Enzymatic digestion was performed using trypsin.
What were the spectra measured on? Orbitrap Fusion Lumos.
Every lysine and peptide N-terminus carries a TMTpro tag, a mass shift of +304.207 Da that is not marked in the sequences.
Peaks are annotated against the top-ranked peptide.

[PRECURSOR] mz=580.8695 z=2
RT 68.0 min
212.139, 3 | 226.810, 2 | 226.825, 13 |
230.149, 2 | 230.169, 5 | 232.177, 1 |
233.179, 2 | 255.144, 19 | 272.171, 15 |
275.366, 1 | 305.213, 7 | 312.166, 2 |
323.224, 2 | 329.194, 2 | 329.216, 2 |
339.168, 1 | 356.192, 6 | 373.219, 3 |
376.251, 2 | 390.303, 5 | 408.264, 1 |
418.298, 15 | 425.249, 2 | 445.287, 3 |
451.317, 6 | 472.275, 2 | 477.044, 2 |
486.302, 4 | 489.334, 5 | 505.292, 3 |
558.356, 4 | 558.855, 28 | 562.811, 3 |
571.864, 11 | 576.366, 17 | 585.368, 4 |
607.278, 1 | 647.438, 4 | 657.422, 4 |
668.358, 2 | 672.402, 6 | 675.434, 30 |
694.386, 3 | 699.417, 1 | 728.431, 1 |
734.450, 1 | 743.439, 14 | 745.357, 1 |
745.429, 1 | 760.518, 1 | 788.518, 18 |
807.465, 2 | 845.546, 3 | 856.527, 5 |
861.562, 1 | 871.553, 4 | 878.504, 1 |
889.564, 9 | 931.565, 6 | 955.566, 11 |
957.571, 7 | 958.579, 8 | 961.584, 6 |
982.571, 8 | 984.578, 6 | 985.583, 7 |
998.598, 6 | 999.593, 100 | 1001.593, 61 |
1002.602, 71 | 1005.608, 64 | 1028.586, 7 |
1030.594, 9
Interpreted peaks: 272.171 (y2 +PR) | 373.219 (y3 +T) | 486.302 (y4 +L) | 585.368 (y5 +V) | 672.402 (y6 +S) | 743.439 (y7 +A) | 418.298 (b1 +L) | 489.334 (b2 +A) | 576.366 (b3 +S) | 675.434 (b4 +V) | 788.518 (b5 +L) | 889.564 (b6 +T) | 255.144 (y2-NH3) | 356.192 (y3-NH3) | 558.356 (b3-H2O) | 657.422 (b4-H2O) | 871.553 (b6-H2O) | 390.303 (a1) | 647.438 (a4) | 760.518 (a5) | 571.864 (p-H2O²⁺) | 305.213 (tag ion)
Suggested sequence: LASVLTPR
Certainty: very likely, 85%
Close rivals: LASVITPR (long shot, 5%); IASVITPR (long shot, 5%)
I/L variants: identical fragment masses.
Molecular formula: C46[13C]7H94N12[15N]2O14
Theoretical neutral mass: 1159.7249 Da
Precursor error: -0.4 ppm
Explained intensity: 29%
Bond coverage: 6 of 7